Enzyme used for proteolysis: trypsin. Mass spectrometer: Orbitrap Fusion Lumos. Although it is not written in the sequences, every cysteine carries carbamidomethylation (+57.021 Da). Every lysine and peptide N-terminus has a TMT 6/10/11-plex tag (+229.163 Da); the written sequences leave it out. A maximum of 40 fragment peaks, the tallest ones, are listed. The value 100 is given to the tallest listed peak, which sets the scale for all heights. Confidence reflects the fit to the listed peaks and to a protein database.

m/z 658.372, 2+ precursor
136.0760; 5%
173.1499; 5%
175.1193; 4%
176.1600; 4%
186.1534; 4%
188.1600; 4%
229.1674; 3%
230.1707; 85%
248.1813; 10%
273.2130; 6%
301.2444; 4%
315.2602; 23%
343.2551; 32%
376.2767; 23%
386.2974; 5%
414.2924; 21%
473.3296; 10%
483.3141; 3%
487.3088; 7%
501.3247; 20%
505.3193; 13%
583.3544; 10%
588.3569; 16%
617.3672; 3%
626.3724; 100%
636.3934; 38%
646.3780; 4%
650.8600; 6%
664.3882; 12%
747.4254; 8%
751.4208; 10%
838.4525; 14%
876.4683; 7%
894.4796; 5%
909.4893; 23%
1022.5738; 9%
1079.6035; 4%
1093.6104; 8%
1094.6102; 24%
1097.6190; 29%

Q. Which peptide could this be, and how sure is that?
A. LASYM[Oxidation]EK
Reliability: 0.99

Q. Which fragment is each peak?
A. y1 = 376.2767; y2 = 505.3193; b1 = 343.2551; b2 = 414.2924; b3 = 501.3247; b4 = 664.3882; y2-H2O = 487.3088; y3-CH4SO = 588.3569; y4-CH4SO = 751.4208; y5-CH4SO = 838.4525; y6-CH4SO = 909.4893; b3-H2O = 483.3141; b4-H2O = 646.3780; b5-CH4SO = 747.4254; b6-CH4SO = 876.4683; a1 = 315.2602; a2 = 386.2974; a3 = 473.3296; a4 = 636.3934; p-CH4SO^2 = 626.3724; Imm-Y = 136.0760; intact tag = 230.1707

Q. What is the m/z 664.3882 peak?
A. The peak at m/z 664.3882 belongs to b4, i.e. the first 4 residues (LASY), charge 1+.